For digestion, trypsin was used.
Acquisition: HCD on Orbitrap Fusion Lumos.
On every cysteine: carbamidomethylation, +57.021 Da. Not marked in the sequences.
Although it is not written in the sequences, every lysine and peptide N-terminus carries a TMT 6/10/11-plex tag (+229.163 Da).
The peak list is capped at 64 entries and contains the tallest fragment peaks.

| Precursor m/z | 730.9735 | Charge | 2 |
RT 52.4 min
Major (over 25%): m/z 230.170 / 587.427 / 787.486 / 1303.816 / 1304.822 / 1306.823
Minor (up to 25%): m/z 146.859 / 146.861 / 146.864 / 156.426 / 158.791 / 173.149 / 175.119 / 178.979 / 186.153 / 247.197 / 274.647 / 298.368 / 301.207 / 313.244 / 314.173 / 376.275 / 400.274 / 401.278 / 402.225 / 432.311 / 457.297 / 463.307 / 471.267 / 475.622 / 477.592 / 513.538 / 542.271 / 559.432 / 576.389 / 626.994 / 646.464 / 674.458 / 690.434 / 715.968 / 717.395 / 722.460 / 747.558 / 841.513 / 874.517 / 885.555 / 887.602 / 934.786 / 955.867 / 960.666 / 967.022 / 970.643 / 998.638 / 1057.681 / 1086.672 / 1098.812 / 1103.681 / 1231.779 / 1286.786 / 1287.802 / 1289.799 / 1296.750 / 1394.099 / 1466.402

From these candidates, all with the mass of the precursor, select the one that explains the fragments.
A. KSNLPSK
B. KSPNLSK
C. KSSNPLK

Selected: B, KSPNLSK. Series b and y, matched ions: 7 for A, 10 for B and 5 for C.

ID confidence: near certain, 99%
Annotated peaks: 230.170 (tag ion), 787.486 (y5+), 587.427 (b1+), 559.432 (a1+), 874.517 (y6+), 376.275 (y1+), 674.458 (b2+), 463.307 (y2+), 646.464 (a2+), 998.638 (b5+), 722.460 (p-NH3++), 885.555 (b4+), 576.389 (y3+), 970.643 (a5+), 690.434 (y4+)